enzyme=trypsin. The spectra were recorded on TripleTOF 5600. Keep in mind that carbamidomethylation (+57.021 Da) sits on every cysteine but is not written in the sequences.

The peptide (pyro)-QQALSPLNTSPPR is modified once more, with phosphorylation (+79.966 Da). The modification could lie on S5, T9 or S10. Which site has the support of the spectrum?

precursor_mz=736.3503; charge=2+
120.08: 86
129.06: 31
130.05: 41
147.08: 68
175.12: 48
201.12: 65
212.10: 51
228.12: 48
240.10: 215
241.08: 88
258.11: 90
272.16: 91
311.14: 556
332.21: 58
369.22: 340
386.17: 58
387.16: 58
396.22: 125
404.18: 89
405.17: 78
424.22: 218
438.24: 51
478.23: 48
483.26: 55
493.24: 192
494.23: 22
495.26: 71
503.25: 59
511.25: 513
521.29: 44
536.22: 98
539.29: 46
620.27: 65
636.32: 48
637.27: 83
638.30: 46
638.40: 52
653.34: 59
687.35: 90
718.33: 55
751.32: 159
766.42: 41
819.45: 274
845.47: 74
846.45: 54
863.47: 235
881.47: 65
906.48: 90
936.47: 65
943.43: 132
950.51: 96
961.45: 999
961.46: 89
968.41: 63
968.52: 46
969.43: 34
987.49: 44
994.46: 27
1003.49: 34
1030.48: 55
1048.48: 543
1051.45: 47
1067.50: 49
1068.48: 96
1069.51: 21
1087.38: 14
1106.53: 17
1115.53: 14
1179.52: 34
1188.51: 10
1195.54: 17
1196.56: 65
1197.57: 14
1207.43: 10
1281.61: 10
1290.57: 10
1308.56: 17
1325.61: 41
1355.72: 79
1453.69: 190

Fits S10, not T9: y4 at 536.22 and b9 at 936.47. Compatible with b5 at 511.25, y6 at 751.32 and y8 at 961.45: S10. Not compatible: S5. The site of modification is S10; the peptide is (pyro)-QQALSPLNTS(ph)PPR.

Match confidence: very high, 99%
Marked peaks:
- y1, 175.12
- int(LS), 201.12
- a2, 212.10
- b2, 240.10
- int(ALS), 272.16
- b3, 311.14
- y3, 369.22
- a4, 396.22
- b4, 424.22
- y4-H3PO4, 438.24
- a5, 483.26
- b5-H2O, 493.24
- b5, 511.25
- y4, 536.22
- y5-H3PO4, 539.29
- y5, 637.27
- y6-H3PO4, 653.34
- y6, 751.32
- y7-H3PO4, 766.42
- y8-H3PO4, 863.47
- b9, 936.47
- y9-H3PO4, 950.51
- y8, 961.45
- y9-H2O, 1030.48
- y9, 1048.48